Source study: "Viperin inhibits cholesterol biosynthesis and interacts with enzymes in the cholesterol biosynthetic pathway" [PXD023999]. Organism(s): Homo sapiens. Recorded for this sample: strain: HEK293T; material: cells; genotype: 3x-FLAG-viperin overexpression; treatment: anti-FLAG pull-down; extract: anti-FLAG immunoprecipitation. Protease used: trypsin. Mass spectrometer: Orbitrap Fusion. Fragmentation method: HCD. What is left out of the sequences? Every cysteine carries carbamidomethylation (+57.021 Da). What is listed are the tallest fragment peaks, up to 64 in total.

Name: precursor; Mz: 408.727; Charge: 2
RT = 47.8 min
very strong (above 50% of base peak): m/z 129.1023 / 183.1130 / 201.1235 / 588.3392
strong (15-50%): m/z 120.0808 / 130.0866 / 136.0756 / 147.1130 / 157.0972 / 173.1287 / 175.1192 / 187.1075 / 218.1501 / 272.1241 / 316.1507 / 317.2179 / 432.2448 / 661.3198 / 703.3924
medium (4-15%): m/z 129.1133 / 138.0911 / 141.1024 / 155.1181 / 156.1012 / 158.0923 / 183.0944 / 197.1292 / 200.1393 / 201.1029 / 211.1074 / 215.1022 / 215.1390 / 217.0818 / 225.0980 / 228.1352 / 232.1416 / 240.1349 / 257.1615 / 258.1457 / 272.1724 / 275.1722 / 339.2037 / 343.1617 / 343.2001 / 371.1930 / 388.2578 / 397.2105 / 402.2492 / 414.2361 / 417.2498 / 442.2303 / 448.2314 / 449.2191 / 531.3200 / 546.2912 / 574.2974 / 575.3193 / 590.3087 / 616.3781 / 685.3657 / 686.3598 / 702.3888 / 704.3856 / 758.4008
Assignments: {"129.1023": "y_1-H2O", "130.0866": "y_1-NH3", "147.1130": "y_1", "200.1393": "y_2-H2O", "201.1235": "a_2", "211.1074": "b_2-H2O", "218.1501": "y_2", "258.1457": "a_3", "272.1241": "int(GVD)", "317.2179": "y_3", "371.1930": "int(VGVD)", "414.2361": "y_4-H2O", "432.2448": "y_4", "531.3200": "y_5", "588.3392": "y_6"}
Suggested sequence: EVGVDVAK
Estimated confidence: 0.99
Runners-up: none
Modifications: none | Formula: C35H61N9O13 | Theoretical neutral mass: 815.4389 Da | Taxon: Homo sapiens | Termini: one end was not made by the enzyme | Residues the ladder does not order: E1-V2